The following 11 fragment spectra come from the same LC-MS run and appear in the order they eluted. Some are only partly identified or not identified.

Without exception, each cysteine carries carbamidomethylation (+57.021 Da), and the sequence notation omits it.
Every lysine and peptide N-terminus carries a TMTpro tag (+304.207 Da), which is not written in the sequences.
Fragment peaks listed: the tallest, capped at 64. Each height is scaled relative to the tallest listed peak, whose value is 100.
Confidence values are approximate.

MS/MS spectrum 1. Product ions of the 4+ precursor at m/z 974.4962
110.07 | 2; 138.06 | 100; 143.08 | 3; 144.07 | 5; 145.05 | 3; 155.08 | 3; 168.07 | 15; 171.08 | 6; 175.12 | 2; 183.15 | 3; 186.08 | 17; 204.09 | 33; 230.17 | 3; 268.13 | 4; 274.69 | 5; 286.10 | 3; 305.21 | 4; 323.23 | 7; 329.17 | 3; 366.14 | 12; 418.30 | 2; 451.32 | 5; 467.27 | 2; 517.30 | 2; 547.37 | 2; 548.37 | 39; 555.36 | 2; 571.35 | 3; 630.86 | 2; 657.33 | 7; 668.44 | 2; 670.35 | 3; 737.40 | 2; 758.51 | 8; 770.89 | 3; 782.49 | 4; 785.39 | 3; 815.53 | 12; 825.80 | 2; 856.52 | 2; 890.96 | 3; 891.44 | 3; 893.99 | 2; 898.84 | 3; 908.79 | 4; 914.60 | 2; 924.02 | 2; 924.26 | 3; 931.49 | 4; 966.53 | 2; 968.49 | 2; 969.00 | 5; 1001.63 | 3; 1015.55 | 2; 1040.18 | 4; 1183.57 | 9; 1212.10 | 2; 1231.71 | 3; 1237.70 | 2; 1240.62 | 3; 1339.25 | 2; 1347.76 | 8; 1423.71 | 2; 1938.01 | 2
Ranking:
1) LHINHNNLTESVGPLPK with an N-glycan of about 1404 Da, composition not settled - 90%
Measured neutral mass: 3893.956 Da
Matched peaks:
110.07 | 2 <immonium H>; 138.06 | 100 <ox HexNAc fragment>; 143.08 | 3 <unknown>; 144.07 | 5 <ox HexNAc fragment>; 145.05 | 3 <unknown>; 155.08 | 3 <int. GP>; 168.07 | 15 <ox HexNAc-2H2O>; 171.08 | 6 <unknown>; 175.12 | 2 <unknown>; 183.15 | 3 <unknown>; 186.08 | 17 <ox HexNAc-H2O>; 204.09 | 33 <ox HexNAc>; 230.17 | 3 <unknown>; 268.13 | 4 <unknown>; 274.69 | 5 <y2(2+)>; 286.10 | 3 <unknown>; 305.21 | 4 <intact tag>; 323.23 | 7 <unknown>; 329.17 | 3 <unknown>; 366.14 | 12 <ox HexHexNAc>; 418.30 | 2 <b1>; 451.32 | 5 <y1>; 467.27 | 2 <unknown>; 517.30 | 2 <b6(2+)>; 547.37 | 2 <unknown>; 548.37 | 39 <y2>; 555.36 | 2 <b2>; 571.35 | 3 <unknown>; 630.86 | 2 <b8(2+)>; 657.33 | 7 <unknown>; 668.44 | 2 <b3>; 670.35 | 3 <unknown>; 737.40 | 2 <b10-17(2+)>; 758.51 | 8 <y4>; 770.89 | 3 <unknown>; 782.49 | 4 <b4>; 785.39 | 3 <unknown>; 815.53 | 12 <y5>; 825.80 | 2 <unknown>; 856.52 | 2 <unknown>; 890.96 | 3 <unknown>; 891.44 | 3 <unknown>; 893.99 | 2 <unknown>; 898.84 | 3 <Y1(3+)>; 908.79 | 4 <unknown>; 914.60 | 2 <y6>; 924.02 | 2 <unknown>; 924.26 | 3 <unknown>; 931.49 | 4 <unknown>; 966.53 | 2 <Y2(3+)>; 968.49 | 2 <unknown>; 969.00 | 5 <unknown>; 1001.63 | 3 <y7>; 1015.55 | 2 <unknown>; 1040.18 | 4 <unknown>; 1183.57 | 9 <unknown>; 1212.10 | 2 <unknown>; 1231.71 | 3 <y9>; 1237.70 | 2 <unknown>; 1240.62 | 3 <unknown>; 1339.25 | 2 <unknown>; 1347.76 | 8 <Y1(2+)>; 1423.71 | 2 <unknown>; 1938.01 | 2 <unknown>

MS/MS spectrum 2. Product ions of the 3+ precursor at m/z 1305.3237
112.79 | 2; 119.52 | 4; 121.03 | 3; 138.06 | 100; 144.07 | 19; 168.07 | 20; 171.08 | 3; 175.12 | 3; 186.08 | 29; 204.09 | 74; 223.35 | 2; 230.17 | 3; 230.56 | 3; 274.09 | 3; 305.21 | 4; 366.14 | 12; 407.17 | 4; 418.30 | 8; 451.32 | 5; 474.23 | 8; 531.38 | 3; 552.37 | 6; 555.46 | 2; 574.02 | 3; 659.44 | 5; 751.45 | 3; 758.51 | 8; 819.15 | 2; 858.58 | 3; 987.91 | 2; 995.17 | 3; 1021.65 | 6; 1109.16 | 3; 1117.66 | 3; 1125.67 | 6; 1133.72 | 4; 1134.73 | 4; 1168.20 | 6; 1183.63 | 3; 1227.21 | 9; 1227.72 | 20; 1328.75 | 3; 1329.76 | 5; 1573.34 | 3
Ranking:
1) LLQVVYLHSNN(HexNAc5Hex4)ITK - 90%
Molecular formula: C155[13C]14H279N27[15N]4O72 | Precursor error: +0.5 ppm | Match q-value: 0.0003 | Protein match: Biglycan (BGN, P21810) | Measured neutral mass: 3912.949 Da
Matched peaks:
112.79 | 2 <unknown>; 119.52 | 4 <unknown>; 121.03 | 3 <unknown>; 138.06 | 100 <ox HexNAc fragment>; 144.07 | 19 <ox HexNAc fragment>; 168.07 | 20 <ox HexNAc-2H2O>; 171.08 | 3 <unknown>; 175.12 | 3 <unknown>; 186.08 | 29 <ox HexNAc-H2O>; 204.09 | 74 <ox HexNAc>; 223.35 | 2 <unknown>; 230.17 | 3 <unknown>; 230.56 | 3 <unknown>; 274.09 | 3 <unknown>; 305.21 | 4 <intact tag>; 366.14 | 12 <ox HexHexNAc>; 407.17 | 4 <unknown>; 418.30 | 8 <b1>; 451.32 | 5 <y1>; 474.23 | 8 <unknown>; 531.38 | 3 <b2>; 552.37 | 6 <y2>; 555.46 | 2 <unknown>; 574.02 | 3 <unknown>; 659.44 | 5 <b3>; 751.45 | 3 <unknown>; 758.51 | 8 <b4>; 819.15 | 2 <unknown>; 858.58 | 3 <unknown>; 987.91 | 2 <unknown>; 995.17 | 3 <unknown>; 1021.65 | 6 <unknown>; 1109.16 | 3 <unknown>; 1117.66 | 3 <unknown>; 1125.67 | 6 <Y0(2+)>; 1133.72 | 4 <b7>; 1134.73 | 4 <b7+i>; 1168.20 | 6 <unknown>; 1183.63 | 3 <unknown>; 1227.21 | 9 <Y1(2+)>; 1227.72 | 20 <Y1(2+)+i>; 1328.75 | 3 <Y2(2+)>; 1329.76 | 5 <unknown>; 1573.34 | 3 <unknown>

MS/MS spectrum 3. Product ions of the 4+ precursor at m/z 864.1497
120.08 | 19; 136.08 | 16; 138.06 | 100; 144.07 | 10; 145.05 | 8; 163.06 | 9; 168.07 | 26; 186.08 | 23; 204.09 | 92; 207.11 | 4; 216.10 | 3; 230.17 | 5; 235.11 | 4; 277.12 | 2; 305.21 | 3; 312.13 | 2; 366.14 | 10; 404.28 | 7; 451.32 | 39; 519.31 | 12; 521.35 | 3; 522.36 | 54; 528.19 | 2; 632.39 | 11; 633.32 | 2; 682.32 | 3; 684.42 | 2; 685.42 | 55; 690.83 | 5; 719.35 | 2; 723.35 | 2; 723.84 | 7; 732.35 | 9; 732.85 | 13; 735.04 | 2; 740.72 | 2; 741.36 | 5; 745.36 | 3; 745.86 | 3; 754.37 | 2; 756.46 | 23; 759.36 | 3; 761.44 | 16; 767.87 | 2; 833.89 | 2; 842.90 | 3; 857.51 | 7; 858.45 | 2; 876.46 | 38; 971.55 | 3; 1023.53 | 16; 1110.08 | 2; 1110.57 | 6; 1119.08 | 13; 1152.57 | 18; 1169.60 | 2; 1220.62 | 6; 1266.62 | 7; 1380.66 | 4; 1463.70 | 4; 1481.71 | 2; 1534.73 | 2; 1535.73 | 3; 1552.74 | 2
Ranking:
1) VDLEDFEN(HexNAc2Hex5)NTAYAK - 90%
Molecular formula: C133[13C]14H231N21[15N]4O68 | Precursor error: -1.2 ppm | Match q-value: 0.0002 | Protein match: Microfibril-associated glycoprotein 4 (MFAP4, P55083) | Measured neutral mass: 3452.570 Da
Matched peaks:
120.08 | 19 <immonium F>; 136.08 | 16 <immonium Y>; 138.06 | 100 <ox HexNAc fragment>; 144.07 | 10 <ox HexNAc fragment>; 145.05 | 8 <unknown>; 163.06 | 9 <unknown>; 168.07 | 26 <ox HexNAc-2H2O>; 186.08 | 23 <ox HexNAc-H2O>; 204.09 | 92 <ox HexNAc>; 207.11 | 4 <int. AY-28>; 216.10 | 3 <int. NT>; 230.17 | 5 <unknown>; 235.11 | 4 <int. AY>; 277.12 | 2 <int. FE>; 305.21 | 3 <intact tag>; 312.13 | 2 <unknown>; 366.14 | 10 <ox HexHexNAc>; 404.28 | 7 <b1>; 451.32 | 39 <y1>; 519.31 | 12 <b2>; 521.35 | 3 <unknown>; 522.36 | 54 <y2>; 528.19 | 2 <ox Hex2HexNAc>; 632.39 | 11 <b3>; 633.32 | 2 <unknown>; 682.32 | 3 <unknown>; 684.42 | 2 <unknown>; 685.42 | 55 <y3>; 690.83 | 5 <unknown>; 719.35 | 2 <unknown>; 723.35 | 2 <unknown>; 723.84 | 7 <unknown>; 732.35 | 9 <unknown>; 732.85 | 13 <unknown>; 735.04 | 2 <unknown>; 740.72 | 2 <unknown>; 741.36 | 5 <unknown>; 745.36 | 3 <unknown>; 745.86 | 3 <unknown>; 754.37 | 2 <unknown>; 756.46 | 23 <y4>; 759.36 | 3 <unknown>; 761.44 | 16 <b4>; 767.87 | 2 <unknown>; 833.89 | 2 <unknown>; 842.90 | 3 <unknown>; 857.51 | 7 <y5>; 858.45 | 2 <b5-18>; 876.46 | 38 <b5>; 971.55 | 3 <y6>; 1023.53 | 16 <b6>; 1110.08 | 2 <unknown>; 1110.57 | 6 <unknown>; 1119.08 | 13 <Y0(2+)>; 1152.57 | 18 <b7>; 1169.60 | 2 <unknown>; 1220.62 | 6 <Y1(2+)>; 1266.62 | 7 <b8>; 1380.66 | 4 <b9>; 1463.70 | 4 <b10-18>; 1481.71 | 2 <b10>; 1534.73 | 2 <b11-18>; 1535.73 | 3 <b11-17>; 1552.74 | 2 <b11>

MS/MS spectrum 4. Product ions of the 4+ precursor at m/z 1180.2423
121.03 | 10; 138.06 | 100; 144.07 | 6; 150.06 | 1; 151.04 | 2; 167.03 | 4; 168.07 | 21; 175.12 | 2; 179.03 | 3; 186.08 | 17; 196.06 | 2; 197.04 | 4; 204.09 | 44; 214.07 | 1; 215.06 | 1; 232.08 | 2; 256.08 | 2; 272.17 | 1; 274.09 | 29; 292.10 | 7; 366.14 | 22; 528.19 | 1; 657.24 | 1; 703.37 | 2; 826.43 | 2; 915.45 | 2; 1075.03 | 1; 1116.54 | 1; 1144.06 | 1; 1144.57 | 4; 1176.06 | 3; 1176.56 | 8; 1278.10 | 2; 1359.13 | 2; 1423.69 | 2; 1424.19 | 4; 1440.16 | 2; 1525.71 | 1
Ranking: no confident match
Measured neutral mass: 4716.940 Da

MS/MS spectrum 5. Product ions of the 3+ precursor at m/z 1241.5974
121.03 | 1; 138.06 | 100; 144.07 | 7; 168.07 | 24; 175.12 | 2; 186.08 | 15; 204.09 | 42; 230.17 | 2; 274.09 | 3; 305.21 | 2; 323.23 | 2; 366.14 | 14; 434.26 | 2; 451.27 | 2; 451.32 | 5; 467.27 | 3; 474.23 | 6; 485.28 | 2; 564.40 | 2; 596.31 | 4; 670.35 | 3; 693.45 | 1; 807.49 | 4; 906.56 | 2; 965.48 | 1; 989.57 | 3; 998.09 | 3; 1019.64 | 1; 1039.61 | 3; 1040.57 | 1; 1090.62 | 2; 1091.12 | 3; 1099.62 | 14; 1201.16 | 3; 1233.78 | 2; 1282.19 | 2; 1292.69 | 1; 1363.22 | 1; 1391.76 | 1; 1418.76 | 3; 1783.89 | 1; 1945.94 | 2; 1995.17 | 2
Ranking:
1) EVNDTLLVNELK with an N-glycan of about 1728 Da, composition not settled - 90%
Measured neutral mass: 3721.770 Da
Matched peaks:
121.03 | 1 <unknown>; 138.06 | 100 <ox HexNAc fragment>; 144.07 | 7 <ox HexNAc fragment>; 168.07 | 24 <ox HexNAc-2H2O>; 175.12 | 2 <unknown>; 186.08 | 15 <ox HexNAc-H2O>; 204.09 | 42 <ox HexNAc>; 230.17 | 2 <unknown>; 274.09 | 3 <unknown>; 305.21 | 2 <intact tag>; 323.23 | 2 <unknown>; 366.14 | 14 <ox HexHexNAc>; 434.26 | 2 <b1>; 451.27 | 2 <unknown>; 451.32 | 5 <y1>; 467.27 | 3 <unknown>; 474.23 | 6 <unknown>; 485.28 | 2 <unknown>; 564.40 | 2 <y2>; 596.31 | 4 <unknown>; 670.35 | 3 <unknown>; 693.45 | 1 <y3>; 807.49 | 4 <y4>; 906.56 | 2 <y5>; 965.48 | 1 <unknown>; 989.57 | 3 <unknown>; 998.09 | 3 <Y0(2+)>; 1019.64 | 1 <y6>; 1039.61 | 3 <unknown>; 1040.57 | 1 <unknown>; 1090.62 | 2 <unknown>; 1091.12 | 3 <unknown>; 1099.62 | 14 <Y1(2+)>; 1201.16 | 3 <Y2(2+)>; 1233.78 | 2 <y8>; 1282.19 | 2 <Y3(2+)>; 1292.69 | 1 <unknown>; 1363.22 | 1 <Y4(2+)>; 1391.76 | 1 <unknown>; 1418.76 | 3 <unknown>; 1783.89 | 1 <unknown>; 1945.94 | 2 <unknown>; 1995.17 | 2 <Y0>

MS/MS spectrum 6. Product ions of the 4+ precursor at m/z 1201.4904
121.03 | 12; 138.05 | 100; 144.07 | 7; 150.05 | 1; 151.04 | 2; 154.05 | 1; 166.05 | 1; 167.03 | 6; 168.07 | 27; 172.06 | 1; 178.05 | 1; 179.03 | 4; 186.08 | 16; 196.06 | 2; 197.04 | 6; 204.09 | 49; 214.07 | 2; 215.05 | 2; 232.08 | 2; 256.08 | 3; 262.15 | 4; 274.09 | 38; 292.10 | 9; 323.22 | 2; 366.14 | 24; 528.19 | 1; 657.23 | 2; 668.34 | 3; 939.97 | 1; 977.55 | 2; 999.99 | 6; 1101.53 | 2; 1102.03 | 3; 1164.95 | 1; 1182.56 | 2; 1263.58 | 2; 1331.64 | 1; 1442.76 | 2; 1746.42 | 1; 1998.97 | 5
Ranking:
1) FENQTGFPPPDSR carrying about 3007 Da of N-glycan of unsettled composition - 90%
Measured neutral mass: 4801.932 Da
Matched peaks:
121.03 | 12 <unknown>; 138.05 | 100 <ox HexNAc fragment>; 144.07 | 7 <ox HexNAc fragment>; 150.05 | 1 <unknown>; 151.04 | 2 <unknown>; 154.05 | 1 <unknown>; 166.05 | 1 <unknown>; 167.03 | 6 <unknown>; 168.07 | 27 <ox HexNAc-2H2O>; 172.06 | 1 <unknown>; 178.05 | 1 <unknown>; 179.03 | 4 <unknown>; 186.08 | 16 <ox HexNAc-H2O>; 196.06 | 2 <unknown>; 197.04 | 6 <unknown>; 204.09 | 49 <ox HexNAc>; 214.07 | 2 <unknown>; 215.05 | 2 <unknown>; 232.08 | 2 <unknown>; 256.08 | 3 <unknown>; 262.15 | 4 <y2>; 274.09 | 38 <ox NeuAc-H2O>; 292.10 | 9 <ox NeuAc>; 323.22 | 2 <unknown>; 366.14 | 24 <ox HexHexNAc>; 528.19 | 1 <ox Hex2HexNAc>; 657.23 | 2 <ox HexHexNAcNeuAc>; 668.34 | 3 <y6>; 939.97 | 1 <unknown>; 977.55 | 2 <unknown>; 999.99 | 6 <Y1(2+)>; 1101.53 | 2 <y10>; 1102.03 | 3 <unknown>; 1164.95 | 1 <unknown>; 1182.56 | 2 <Y3(2+)>; 1263.58 | 2 <Y4(2+)>; 1331.64 | 1 <unknown>; 1442.76 | 2 <unknown>; 1746.42 | 1 <unknown>; 1998.97 | 5 <Y1>

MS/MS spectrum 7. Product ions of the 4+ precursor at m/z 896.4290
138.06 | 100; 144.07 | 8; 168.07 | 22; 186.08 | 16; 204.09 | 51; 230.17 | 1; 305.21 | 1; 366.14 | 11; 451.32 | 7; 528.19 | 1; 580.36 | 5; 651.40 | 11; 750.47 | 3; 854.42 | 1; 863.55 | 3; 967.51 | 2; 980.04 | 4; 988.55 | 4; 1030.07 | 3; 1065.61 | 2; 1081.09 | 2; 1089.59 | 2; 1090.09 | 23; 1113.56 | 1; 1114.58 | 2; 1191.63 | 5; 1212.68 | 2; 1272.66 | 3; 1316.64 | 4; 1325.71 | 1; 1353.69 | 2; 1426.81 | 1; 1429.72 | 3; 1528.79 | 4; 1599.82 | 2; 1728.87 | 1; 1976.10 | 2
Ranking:
1) NMTLFSDLVAEK, glycosylated (about 1607 Da of glycan, composition uncertain) - 90%
Measured neutral mass: 3581.687 Da
Matched peaks:
138.06 | 100 <ox HexNAc fragment>; 144.07 | 8 <ox HexNAc fragment>; 168.07 | 22 <ox HexNAc-2H2O>; 186.08 | 16 <ox HexNAc-H2O>; 204.09 | 51 <ox HexNAc>; 230.17 | 1 <unknown>; 305.21 | 1 <intact tag>; 366.14 | 11 <ox HexHexNAc>; 451.32 | 7 <y1>; 528.19 | 1 <ox Hex2HexNAc>; 580.36 | 5 <y2>; 651.40 | 11 <y3>; 750.47 | 3 <y4>; 854.42 | 1 <unknown>; 863.55 | 3 <y5>; 967.51 | 2 <unknown>; 980.04 | 4 <unknown>; 988.55 | 4 <Y0(2+)>; 1030.07 | 3 <unknown>; 1065.61 | 2 <y7>; 1081.09 | 2 <unknown>; 1089.59 | 2 <unknown>; 1090.09 | 23 <Y1(2+)>; 1113.56 | 1 <b7>; 1114.58 | 2 <unknown>; 1191.63 | 5 <Y2(2+)>; 1212.68 | 2 <y8>; 1272.66 | 3 <Y3(2+)>; 1316.64 | 4 <unknown>; 1325.71 | 1 <b9>; 1353.69 | 2 <Y4(2+)>; 1426.81 | 1 <y10>; 1429.72 | 3 <unknown>; 1528.79 | 4 <unknown>; 1599.82 | 2 <unknown>; 1728.87 | 1 <unknown>; 1976.10 | 2 <Y0>

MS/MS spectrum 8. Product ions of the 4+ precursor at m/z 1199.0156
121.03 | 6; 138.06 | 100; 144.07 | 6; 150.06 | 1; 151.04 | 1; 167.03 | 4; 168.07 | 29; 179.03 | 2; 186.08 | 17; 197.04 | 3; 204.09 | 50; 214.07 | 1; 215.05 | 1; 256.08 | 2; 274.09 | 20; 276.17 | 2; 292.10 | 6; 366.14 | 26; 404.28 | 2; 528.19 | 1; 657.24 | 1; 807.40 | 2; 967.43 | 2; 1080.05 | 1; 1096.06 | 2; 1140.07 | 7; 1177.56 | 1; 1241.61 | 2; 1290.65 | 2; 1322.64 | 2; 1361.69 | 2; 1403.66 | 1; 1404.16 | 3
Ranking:
1) VCQDCPLLAPLNDTR with an N-glycan of about 2717 Da, composition not settled - 90%
Measured neutral mass: 4792.033 Da
Matched peaks:
121.03 | 6 <unknown>; 138.06 | 100 <ox HexNAc fragment>; 144.07 | 6 <ox HexNAc fragment>; 150.06 | 1 <unknown>; 151.04 | 1 <unknown>; 167.03 | 4 <unknown>; 168.07 | 29 <ox HexNAc-2H2O>; 179.03 | 2 <unknown>; 186.08 | 17 <ox HexNAc-H2O>; 197.04 | 3 <unknown>; 204.09 | 50 <ox HexNAc>; 214.07 | 1 <unknown>; 215.05 | 1 <unknown>; 256.08 | 2 <unknown>; 274.09 | 20 <ox NeuAc-H2O>; 276.17 | 2 <y2>; 292.10 | 6 <ox NeuAc>; 366.14 | 26 <ox HexHexNAc>; 404.28 | 2 <b1>; 528.19 | 1 <ox Hex2HexNAc>; 657.24 | 1 <ox HexHexNAcNeuAc>; 807.40 | 2 <b4>; 967.43 | 2 <b5>; 1080.05 | 1 <unknown>; 1096.06 | 2 <unknown>; 1140.07 | 7 <Y1(2+)>; 1177.56 | 1 <b7>; 1241.61 | 2 <Y2(2+)>; 1290.65 | 2 <b8>; 1322.64 | 2 <Y3(2+)>; 1361.69 | 2 <b9>; 1403.66 | 1 <Y4(2+)>; 1404.16 | 3 <Y4(2+)+i>

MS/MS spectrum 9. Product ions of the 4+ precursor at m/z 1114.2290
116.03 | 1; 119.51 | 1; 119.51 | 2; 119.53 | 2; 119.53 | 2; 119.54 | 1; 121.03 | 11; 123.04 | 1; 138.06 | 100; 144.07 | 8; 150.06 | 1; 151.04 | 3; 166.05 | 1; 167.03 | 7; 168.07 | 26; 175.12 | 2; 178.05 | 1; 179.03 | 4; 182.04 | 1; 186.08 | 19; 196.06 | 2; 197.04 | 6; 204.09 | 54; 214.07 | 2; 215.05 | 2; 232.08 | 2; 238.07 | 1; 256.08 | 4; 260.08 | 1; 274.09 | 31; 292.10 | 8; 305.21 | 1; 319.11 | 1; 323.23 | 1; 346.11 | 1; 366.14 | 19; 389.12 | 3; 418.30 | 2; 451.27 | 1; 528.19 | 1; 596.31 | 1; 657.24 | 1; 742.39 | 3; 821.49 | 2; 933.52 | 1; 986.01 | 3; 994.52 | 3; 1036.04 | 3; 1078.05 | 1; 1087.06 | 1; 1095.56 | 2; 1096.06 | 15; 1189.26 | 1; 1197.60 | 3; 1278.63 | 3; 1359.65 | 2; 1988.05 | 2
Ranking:
1) LANLTQGEDQYYLR, glycosylated (about 2466 Da of glycan, composition uncertain) - 90%
Measured neutral mass: 4452.887 Da
Matched peaks:
116.03 | 1 <unknown>; 119.51 | 1 <unknown>; 119.51 | 2 <unknown>; 119.53 | 2 <unknown>; 119.53 | 2 <unknown>; 119.54 | 1 <unknown>; 121.03 | 11 <unknown>; 123.04 | 1 <unknown>; 138.06 | 100 <ox HexNAc fragment>; 144.07 | 8 <ox HexNAc fragment>; 150.06 | 1 <unknown>; 151.04 | 3 <unknown>; 166.05 | 1 <unknown>; 167.03 | 7 <unknown>; 168.07 | 26 <ox HexNAc-2H2O>; 175.12 | 2 <y1>; 178.05 | 1 <unknown>; 179.03 | 4 <unknown>; 182.04 | 1 <unknown>; 186.08 | 19 <ox HexNAc-H2O>; 196.06 | 2 <unknown>; 197.04 | 6 <unknown>; 204.09 | 54 <ox HexNAc>; 214.07 | 2 <unknown>; 215.05 | 2 <unknown>; 232.08 | 2 <unknown>; 238.07 | 1 <unknown>; 256.08 | 4 <unknown>; 260.08 | 1 <unknown>; 274.09 | 31 <ox NeuAc-H2O>; 292.10 | 8 <ox NeuAc>; 305.21 | 1 <intact tag>; 319.11 | 1 <unknown>; 323.23 | 1 <unknown>; 346.11 | 1 <unknown>; 366.14 | 19 <ox HexHexNAc>; 389.12 | 3 <unknown>; 418.30 | 2 <b1>; 451.27 | 1 <y3>; 528.19 | 1 <ox Hex2HexNAc>; 596.31 | 1 <unknown>; 657.24 | 1 <ox HexHexNAcNeuAc>; 742.39 | 3 <y5>; 821.49 | 2 <unknown>; 933.52 | 1 <unknown>; 986.01 | 3 <unknown>; 994.52 | 3 <Y0(2+)>; 1036.04 | 3 <unknown>; 1078.05 | 1 <unknown>; 1087.06 | 1 <unknown>; 1095.56 | 2 <unknown>; 1096.06 | 15 <Y1(2+)>; 1189.26 | 1 <unknown>; 1197.60 | 3 <Y2(2+)>; 1278.63 | 3 <Y3(2+)>; 1359.65 | 2 <Y4(2+)>; 1988.05 | 2 <Y0>

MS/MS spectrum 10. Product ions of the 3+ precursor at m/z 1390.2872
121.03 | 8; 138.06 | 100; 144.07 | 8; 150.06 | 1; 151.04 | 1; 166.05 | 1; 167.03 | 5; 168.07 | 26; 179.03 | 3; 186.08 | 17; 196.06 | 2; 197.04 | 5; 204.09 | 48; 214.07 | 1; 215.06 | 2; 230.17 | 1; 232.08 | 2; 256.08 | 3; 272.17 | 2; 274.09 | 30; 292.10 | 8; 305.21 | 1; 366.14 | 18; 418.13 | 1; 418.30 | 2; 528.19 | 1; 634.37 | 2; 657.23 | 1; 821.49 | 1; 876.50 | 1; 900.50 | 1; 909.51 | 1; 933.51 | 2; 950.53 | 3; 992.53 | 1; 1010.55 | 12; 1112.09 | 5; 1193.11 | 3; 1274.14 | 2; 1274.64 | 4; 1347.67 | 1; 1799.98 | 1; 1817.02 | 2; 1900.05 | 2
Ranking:
1) ITDIENGSLANIPR with an N-glycan of about 2352 Da, composition not settled - 90%
Measured neutral mass: 4167.840 Da
Matched peaks:
121.03 | 8 <unknown>; 138.06 | 100 <ox HexNAc fragment>; 144.07 | 8 <ox HexNAc fragment>; 150.06 | 1 <unknown>; 151.04 | 1 <unknown>; 166.05 | 1 <unknown>; 167.03 | 5 <unknown>; 168.07 | 26 <ox HexNAc-2H2O>; 179.03 | 3 <unknown>; 186.08 | 17 <ox HexNAc-H2O>; 196.06 | 2 <unknown>; 197.04 | 5 <unknown>; 204.09 | 48 <ox HexNAc>; 214.07 | 1 <unknown>; 215.06 | 2 <unknown>; 230.17 | 1 <unknown>; 232.08 | 2 <unknown>; 256.08 | 3 <unknown>; 272.17 | 2 <y2>; 274.09 | 30 <ox NeuAc-H2O>; 292.10 | 8 <ox NeuAc>; 305.21 | 1 <intact tag>; 366.14 | 18 <ox HexHexNAc>; 418.13 | 1 <unknown>; 418.30 | 2 <b1>; 528.19 | 1 <ox Hex2HexNAc>; 634.37 | 2 <b3>; 657.23 | 1 <ox HexHexNAcNeuAc>; 821.49 | 1 <unknown>; 876.50 | 1 <b5>; 900.50 | 1 <unknown>; 909.51 | 1 <unknown>; 933.51 | 2 <unknown>; 950.53 | 3 <unknown>; 992.53 | 1 <unknown>; 1010.55 | 12 <Y1(2+)>; 1112.09 | 5 <Y2(2+)>; 1193.11 | 3 <Y3(2+)>; 1274.14 | 2 <Y4(2+)>; 1274.64 | 4 <Y4(2+)+i>; 1347.67 | 1 <unknown>; 1799.98 | 1 <unknown>; 1817.02 | 2 <Y0>; 1900.05 | 2 <unknown>

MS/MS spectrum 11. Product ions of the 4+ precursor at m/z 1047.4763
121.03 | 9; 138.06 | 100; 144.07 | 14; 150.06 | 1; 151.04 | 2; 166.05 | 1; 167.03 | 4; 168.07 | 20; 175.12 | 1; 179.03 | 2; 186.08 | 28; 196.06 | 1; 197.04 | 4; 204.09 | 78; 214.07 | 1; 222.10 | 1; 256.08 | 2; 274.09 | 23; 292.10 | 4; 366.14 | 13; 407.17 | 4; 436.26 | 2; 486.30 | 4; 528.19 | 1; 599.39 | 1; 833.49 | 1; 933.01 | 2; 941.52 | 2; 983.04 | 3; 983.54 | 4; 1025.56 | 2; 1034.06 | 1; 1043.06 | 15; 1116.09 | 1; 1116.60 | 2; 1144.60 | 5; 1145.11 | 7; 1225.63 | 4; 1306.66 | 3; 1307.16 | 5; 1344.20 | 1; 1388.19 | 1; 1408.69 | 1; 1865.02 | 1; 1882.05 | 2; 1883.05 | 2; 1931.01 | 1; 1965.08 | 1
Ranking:
1) MIEN(HexNAc6Hex4Fuc1NeuAc1)GSLSFLPTLR at M+1 - 90%
Molecular formula: C167[13C]7H286N26[15N]2O86S | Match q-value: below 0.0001 | Protein match: Biglycan (BGN, P21810) | Measured neutral mass: 4185.876 Da (M+1 peak)
Matched peaks:
121.03 | 9 <unknown>; 138.06 | 100 <ox HexNAc fragment>; 144.07 | 14 <ox HexNAc fragment>; 150.06 | 1 <unknown>; 151.04 | 2 <unknown>; 166.05 | 1 <unknown>; 167.03 | 4 <unknown>; 168.07 | 20 <ox HexNAc-2H2O>; 175.12 | 1 <y1>; 179.03 | 2 <unknown>; 186.08 | 28 <ox HexNAc-H2O>; 196.06 | 1 <unknown>; 197.04 | 4 <unknown>; 204.09 | 78 <ox HexNAc>; 214.07 | 1 <unknown>; 222.10 | 1 <unknown>; 256.08 | 2 <unknown>; 274.09 | 23 <ox NeuAc-H2O>; 292.10 | 4 <ox NeuAc>; 366.14 | 13 <ox HexHexNAc>; 407.17 | 4 <unknown>; 436.26 | 2 <b1>; 486.30 | 4 <y4>; 528.19 | 1 <ox Hex2HexNAc>; 599.39 | 1 <y5>; 833.49 | 1 <y7>; 933.01 | 2 <unknown>; 941.52 | 2 <Y0(2+)>; 983.04 | 3 <unknown>; 983.54 | 4 <unknown>; 1025.56 | 2 <unknown>; 1034.06 | 1 <unknown>; 1043.06 | 15 <Y1(2+)>; 1116.09 | 1 <Y1+Fuc(2+)>; 1116.60 | 2 <Y1+Fuc(2+)+i>; 1144.60 | 5 <Y2(2+)>; 1145.11 | 7 <Y2(2+)+i>; 1225.63 | 4 <Y3(2+)>; 1306.66 | 3 <Y4(2+)>; 1307.16 | 5 <Y4(2+)+i>; 1344.20 | 1 <unknown>; 1388.19 | 1 <unknown>; 1408.69 | 1 <unknown>; 1865.02 | 1 <unknown>; 1882.05 | 2 <Y0>; 1883.05 | 2 <Y0+i>; 1931.01 | 1 <unknown>; 1965.08 | 1 <unknown>

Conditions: The sample originates from Homo sapiens. Glycoproteomic profiling of human aortic valve leaflets to study extracellular matrix and proteoglycan (hyalectan) remodeling in calcific aortic valve disease. Control valves from transplant donors were compared with noncalcified and calcified regions of diseased valves, multiplexed by TMTpro labelling with a pooled reference channel. Guanidine HCl extracts of valve leaflets; reduction, alkylation, trypsin/LysC digestion, C18 cleanup, TMTpro 16plex labelling, HILIC-Z glycopeptide enrichment into 16 fractions; nanoLC C18 on Orbitrap Ascend with HCD-alt-EThcD. The sample: material: aortic valve leaflet; extract: guanidine HCl extract, glycopeptide enriched (HILIC-Z); multiplexed groups: control valve, noncalcified and calcified regions of diseased valve, pooled reference. Enzyme used for proteolysis: trypsin. The peptide ions were fragmented by HCD; the mass spectrometer was Orbitrap Ascend.